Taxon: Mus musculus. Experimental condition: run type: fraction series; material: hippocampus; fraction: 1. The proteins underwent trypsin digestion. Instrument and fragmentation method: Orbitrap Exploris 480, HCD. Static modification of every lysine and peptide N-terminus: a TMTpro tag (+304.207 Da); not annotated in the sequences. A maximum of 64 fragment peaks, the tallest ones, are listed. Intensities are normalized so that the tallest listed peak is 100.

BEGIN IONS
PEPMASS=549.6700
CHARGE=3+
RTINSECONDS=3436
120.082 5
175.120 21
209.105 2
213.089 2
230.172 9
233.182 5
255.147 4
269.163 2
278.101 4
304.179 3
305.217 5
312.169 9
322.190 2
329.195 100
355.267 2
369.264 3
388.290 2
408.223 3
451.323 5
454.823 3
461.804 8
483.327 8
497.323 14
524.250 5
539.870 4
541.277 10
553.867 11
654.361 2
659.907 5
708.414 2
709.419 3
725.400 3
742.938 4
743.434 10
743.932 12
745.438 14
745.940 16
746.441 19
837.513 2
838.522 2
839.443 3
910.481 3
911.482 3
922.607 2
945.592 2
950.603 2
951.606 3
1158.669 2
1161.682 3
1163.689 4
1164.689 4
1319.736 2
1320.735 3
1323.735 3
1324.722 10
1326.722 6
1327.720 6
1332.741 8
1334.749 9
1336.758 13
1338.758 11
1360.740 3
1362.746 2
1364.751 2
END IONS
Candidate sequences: {"KANAIPDGPR": "99%"}
Mods: only the fixed ones | Calculated mass: 1645.9761 Da | Error: +7.3 ppm | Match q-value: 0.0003 | Protein's organism: Mus musculus | Neutral mass: 1645.988 Da | Order not shown by the fragments: P6-D7, G8-P9
Fragment ions: y1 at 175.120, int. PD at 213.089, y2-NH3 at 255.147, whole tag at 305.217, y3-NH3 at 312.169, y3 at 329.195, b1++ at 369.264, b3++ at 461.804, b4++ at 497.323, y5-NH3 at 524.250, y5 at 541.277, b5++ at 553.867, y6 at 654.361, b7++ at 659.907, y7 at 725.400, y8 at 839.443, y9 at 910.481, y9 iso1 at 911.482, b3 at 922.607